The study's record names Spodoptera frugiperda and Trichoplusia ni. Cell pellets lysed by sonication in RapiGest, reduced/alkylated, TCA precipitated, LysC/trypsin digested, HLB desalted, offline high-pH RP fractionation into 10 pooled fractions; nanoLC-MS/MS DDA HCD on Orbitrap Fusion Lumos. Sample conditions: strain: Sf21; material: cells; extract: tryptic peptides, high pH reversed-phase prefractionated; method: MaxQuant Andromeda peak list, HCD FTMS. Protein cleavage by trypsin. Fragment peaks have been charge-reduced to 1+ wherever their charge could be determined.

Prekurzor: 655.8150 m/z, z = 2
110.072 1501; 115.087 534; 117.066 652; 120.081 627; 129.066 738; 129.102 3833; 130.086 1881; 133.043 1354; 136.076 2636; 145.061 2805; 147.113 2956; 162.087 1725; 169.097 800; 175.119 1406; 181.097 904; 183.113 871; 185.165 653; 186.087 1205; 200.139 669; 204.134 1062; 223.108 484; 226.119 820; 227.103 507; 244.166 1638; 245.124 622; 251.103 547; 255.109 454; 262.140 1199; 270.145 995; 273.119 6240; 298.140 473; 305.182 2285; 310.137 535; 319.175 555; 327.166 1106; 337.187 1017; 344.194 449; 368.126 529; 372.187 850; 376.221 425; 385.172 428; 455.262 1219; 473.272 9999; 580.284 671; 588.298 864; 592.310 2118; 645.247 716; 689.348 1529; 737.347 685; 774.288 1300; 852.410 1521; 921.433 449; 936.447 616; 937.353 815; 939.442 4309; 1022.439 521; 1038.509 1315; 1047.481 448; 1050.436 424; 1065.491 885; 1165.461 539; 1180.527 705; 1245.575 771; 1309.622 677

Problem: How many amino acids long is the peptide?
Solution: 13 residues in total.

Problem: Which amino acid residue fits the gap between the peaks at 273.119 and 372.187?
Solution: The gap comes to 99.068. The residue that fits is valine (V), residue mass 99.068.

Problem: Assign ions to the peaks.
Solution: 147.113 y1; 204.134 y2; 305.182 y3; 376.221 y4; 473.272 y5; 588.298 y6; 689.348 y7; 852.410 y8; 939.442 y9; 1038.509 y10; 145.061 b2; 273.119 b3; 372.187 b4; 129.102 y1-H2O; 130.086 y1-NH3; 455.262 y5-H2O; 921.433 y9-H2O; 255.109 b3-H2O; 117.066 a2; 245.124 a3; 344.194 a4; 169.097 internal-PA; 186.087 internal-GQ; 223.108 internal-SY-CO; 251.103 internal-SY; 270.145 internal-PAT; 327.166 internal-PATG; 385.172 internal-TDPA; 136.076 imm Y

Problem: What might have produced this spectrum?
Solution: SGQVSYTDPATGK [0.99]

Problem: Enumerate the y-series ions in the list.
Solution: y1, y2, y3, y4, y5, y6, y7, y8, y9 and y10.

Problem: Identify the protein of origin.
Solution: SFRICE_024780 (SFRICE_024780, A0A2H1VKN9, Spodoptera frugiperda), residues 729 to 741.